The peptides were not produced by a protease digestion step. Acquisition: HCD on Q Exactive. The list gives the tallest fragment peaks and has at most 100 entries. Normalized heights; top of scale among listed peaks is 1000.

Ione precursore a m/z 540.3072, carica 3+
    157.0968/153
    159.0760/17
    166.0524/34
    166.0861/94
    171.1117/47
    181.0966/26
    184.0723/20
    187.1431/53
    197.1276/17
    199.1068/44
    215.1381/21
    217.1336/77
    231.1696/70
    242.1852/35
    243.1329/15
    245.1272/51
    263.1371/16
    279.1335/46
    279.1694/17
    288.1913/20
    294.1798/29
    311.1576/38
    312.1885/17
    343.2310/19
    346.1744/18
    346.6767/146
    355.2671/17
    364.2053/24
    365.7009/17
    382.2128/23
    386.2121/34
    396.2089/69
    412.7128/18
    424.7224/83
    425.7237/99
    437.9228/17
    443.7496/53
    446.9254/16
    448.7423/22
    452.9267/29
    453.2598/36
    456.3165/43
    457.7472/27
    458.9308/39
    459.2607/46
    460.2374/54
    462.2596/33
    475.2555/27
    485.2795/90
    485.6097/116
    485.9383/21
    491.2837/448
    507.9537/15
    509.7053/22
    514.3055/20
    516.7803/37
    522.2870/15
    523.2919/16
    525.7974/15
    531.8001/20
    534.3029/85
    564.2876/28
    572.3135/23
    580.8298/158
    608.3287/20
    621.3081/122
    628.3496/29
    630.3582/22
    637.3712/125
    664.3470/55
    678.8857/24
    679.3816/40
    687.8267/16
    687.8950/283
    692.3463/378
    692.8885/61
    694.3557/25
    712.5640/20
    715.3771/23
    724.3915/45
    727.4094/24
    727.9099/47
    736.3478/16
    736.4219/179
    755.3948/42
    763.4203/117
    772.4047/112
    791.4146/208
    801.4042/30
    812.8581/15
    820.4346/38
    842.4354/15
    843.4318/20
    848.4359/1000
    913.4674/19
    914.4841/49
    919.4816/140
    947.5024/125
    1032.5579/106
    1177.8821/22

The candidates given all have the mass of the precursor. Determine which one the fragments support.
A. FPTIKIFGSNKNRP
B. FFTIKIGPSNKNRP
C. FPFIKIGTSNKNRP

Answer: A

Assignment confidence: 99%
Explained peaks:
386.2121 → y(3)
514.3055 → y(4)
628.3496 → y(5)
715.3771 → y(6)
772.4047 → y(7)
919.4816 → y(8)
460.2374 → y(8)(2+)
1032.5579 → y(9)
516.7803 → y(9)(2+)
580.8298 → y(10)(2+)
637.3712 → y(11)(2+)
687.8950 → y(12)(2+)
458.9308 → y(12)(3+)
736.4219 → y(13)(2+)
491.2837 → y(13)(3+)
245.1272 → b(2)
346.1744 → b(3)
459.2607 → b(4)
294.1798 → b(5)(2+)
572.3135 → y(10)-NH3(2+)
678.8857 → y(12)-H2O(2+)
679.3816 → y(12)-NH3(2+)
727.4094 → y(13)-H2O(2+)
727.9099 → y(13)-NH3(2+)
217.1336 → a(2)
534.3029 → prec-H2O(3+)
312.1885 → int PTI
343.2310 → int TIK
355.2671 → int IKI
456.3165 → int TIKI